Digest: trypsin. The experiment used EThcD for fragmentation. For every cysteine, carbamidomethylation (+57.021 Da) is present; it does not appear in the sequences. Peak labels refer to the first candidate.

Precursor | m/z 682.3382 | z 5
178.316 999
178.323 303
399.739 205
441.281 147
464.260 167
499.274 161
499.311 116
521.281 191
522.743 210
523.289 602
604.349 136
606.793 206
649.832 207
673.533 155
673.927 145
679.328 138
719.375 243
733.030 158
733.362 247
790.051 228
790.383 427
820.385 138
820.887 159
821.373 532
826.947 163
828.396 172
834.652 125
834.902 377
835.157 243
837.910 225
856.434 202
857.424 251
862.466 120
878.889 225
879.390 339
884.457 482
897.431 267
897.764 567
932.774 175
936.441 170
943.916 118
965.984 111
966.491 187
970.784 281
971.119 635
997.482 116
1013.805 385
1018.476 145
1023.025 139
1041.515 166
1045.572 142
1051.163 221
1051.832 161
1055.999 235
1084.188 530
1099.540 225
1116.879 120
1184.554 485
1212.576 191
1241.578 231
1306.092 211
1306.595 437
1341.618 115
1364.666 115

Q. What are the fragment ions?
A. 971.119 is c26 3+ isotope; 897.764 is z24 3+ isotope; 821.373 is c14 2+; 1084.188 is c29 3+; 1184.554 is c21 2+; 884.457 is z16 2+; 1306.595 is b12-H2O; 879.390 is c15 2+ isotope; 970.784 is c26 3+; 897.431 is z24 3+; 733.362 is z19 3+ isotope; 719.375 is c6; 1055.999 is c18 2+; 1241.578 is c22 2+; 878.889 is c15 2+; 1051.163 is c28 3+; 1306.092 is c23 2+; 649.832 is z12 2+; 606.793 is c11 2+; 399.739 is z7 2+; 856.434 is c7; 521.281 is z9 2+; 1212.576 is c11; 966.491 is z17 2+ isotope; 932.774 is c25 3+; 464.260 is z8 2+; 1041.515 is c9; 826.947 is z15 2+; 733.030 is z19 3+; 604.349 is c5; 499.311 is z4; 1341.618 is c12; 965.984 is z17 2+

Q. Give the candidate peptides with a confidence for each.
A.
* IQVM(+15.99)VDHANNGEHYDQLIAADNEKGNQIVR | fairly high

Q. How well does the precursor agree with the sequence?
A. Calculated m/z 682.3338 implies an error of +6.5 ppm.

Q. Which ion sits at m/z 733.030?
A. The identity of the m/z 733.030 peak is z19 3+: the last 19 residues (EHYDQLIAADNEKGNQIVR), charge 3+.

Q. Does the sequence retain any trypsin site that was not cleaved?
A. 1 in total, after K24.

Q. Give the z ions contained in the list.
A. z4, z7, z8, z9, z12, z15, z16, z17, z19 and z24.